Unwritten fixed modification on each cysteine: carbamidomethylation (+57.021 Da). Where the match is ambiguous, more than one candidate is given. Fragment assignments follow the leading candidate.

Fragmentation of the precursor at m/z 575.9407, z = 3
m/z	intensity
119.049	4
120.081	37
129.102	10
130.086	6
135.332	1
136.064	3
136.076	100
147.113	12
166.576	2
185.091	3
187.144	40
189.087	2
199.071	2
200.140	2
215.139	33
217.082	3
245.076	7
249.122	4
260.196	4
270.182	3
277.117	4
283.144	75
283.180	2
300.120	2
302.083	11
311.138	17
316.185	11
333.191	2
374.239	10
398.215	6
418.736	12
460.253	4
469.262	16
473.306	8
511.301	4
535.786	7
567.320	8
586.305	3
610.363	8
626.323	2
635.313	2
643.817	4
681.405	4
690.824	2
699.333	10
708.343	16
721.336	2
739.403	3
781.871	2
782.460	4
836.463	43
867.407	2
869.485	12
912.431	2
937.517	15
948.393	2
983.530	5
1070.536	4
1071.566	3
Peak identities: 120.081 [Imm-F]; 129.102 [y1-H2O]; 130.086 [y1-NH3]; 136.076 [Imm-Y]; 147.113 [y1]; 189.087 [int. TS]; 199.071 [int. DT-H2O]; 217.082 [int. DT]; 245.076 [int. ED]; 249.122 [int. FE-CO]; 260.196 [y2]; 277.117 [int. FE]; 283.144 [a2]; 311.138 [b2]; 374.239 [y3]; 473.306 [y4]; 535.786 [y10^2+]; 586.305 [y11^2+]; 610.363 [y5]; 635.313 [y12-NH3^2+]; 643.817 [y12^2+]; 681.405 [y6]; 699.333 [y13-H2O^2+]; 708.343 [y13^2+]; 781.871 [y14^2+]; 782.460 [y7]; 869.485 [y8]; 983.530 [y9]
ID: YFEDTSNSTAHVNLK 99%
Molecular formula: C75H112N20O27 | Intensity explained: 60% | Observed mass: 1724.800 Da | Stretches of unproven order: none
Probably mixed in: TLTPLDIHNK (2+), giving 215.139 [b2]; 316.185 [b3]; 398.215 [y3]; 511.301 [y4]; 626.323 [y5]; 836.463 [y7]

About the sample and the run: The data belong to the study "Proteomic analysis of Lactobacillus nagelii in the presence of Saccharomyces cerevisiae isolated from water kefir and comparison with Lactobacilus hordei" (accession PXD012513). The sample: organism: Liquorilactobacillus hordei; strain: TMW 1.1822; material: whole culture cells; treatment: none (single culture); time: 10 hour; medium: water kefir medium. Proteolytic enzyme: trypsin. Note that the data were acquired on Q Exactive HF with HCD fragmentation.